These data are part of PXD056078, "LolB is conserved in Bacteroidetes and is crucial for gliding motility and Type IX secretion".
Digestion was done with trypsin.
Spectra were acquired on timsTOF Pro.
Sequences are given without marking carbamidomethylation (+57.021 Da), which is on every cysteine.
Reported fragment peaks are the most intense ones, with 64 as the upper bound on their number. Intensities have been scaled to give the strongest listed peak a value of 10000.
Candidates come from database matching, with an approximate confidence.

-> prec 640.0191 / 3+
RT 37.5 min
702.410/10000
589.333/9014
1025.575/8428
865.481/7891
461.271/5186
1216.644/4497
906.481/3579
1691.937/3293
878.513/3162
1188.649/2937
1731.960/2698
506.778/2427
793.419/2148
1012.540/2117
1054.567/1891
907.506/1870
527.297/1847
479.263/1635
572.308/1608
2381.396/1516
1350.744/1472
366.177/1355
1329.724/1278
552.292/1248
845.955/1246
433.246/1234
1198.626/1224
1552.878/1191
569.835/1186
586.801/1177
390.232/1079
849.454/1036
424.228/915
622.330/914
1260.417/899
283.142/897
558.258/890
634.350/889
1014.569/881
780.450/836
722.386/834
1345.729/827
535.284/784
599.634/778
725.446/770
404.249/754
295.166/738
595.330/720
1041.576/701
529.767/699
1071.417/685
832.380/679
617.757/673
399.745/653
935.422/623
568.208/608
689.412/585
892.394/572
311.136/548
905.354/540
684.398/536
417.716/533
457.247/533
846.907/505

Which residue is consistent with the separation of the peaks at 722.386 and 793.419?
A difference of 71.033 is observed; it matches alanine (A), residue mass 71.037.

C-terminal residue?
Lysine (K).

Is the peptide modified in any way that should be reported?
No, none.

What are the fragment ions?
y4 at 404.249, y5 at 461.271, y6 at 589.333, y6++ at 295.166, y7 at 702.410, y8 at 865.481, y8++ at 433.246, y9 at 1012.540, y9++ at 506.778, y14 at 1552.878, b3 at 366.177, b4 at 479.263, b6 at 722.386, b7 at 793.419, b9++ at 527.297, b10 at 1216.644, b11 at 1329.724, y6-NH3 at 572.308, y7-H2O at 684.398, b10-H2O at 1198.626, a10 at 1188.649, precursor-NH3+++ at 634.350

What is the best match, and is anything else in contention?
VEHIKDAIFYLQGSGIK (prob. 99%)

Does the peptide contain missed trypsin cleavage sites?
After K5; 1 in total.

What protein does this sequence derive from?
23S rRNA (Guanosine2251-2'-O)-methyltransferase (SAMN05444388_103396, A0A1M5LAI9), residues 168 to 184 (shared; other genes: 1).

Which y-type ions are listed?
y4, y5, y6, y7, y8, y9 and y14.

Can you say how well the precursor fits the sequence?
The mass error is -0.3 ppm, as the calculated m/z is 640.0193.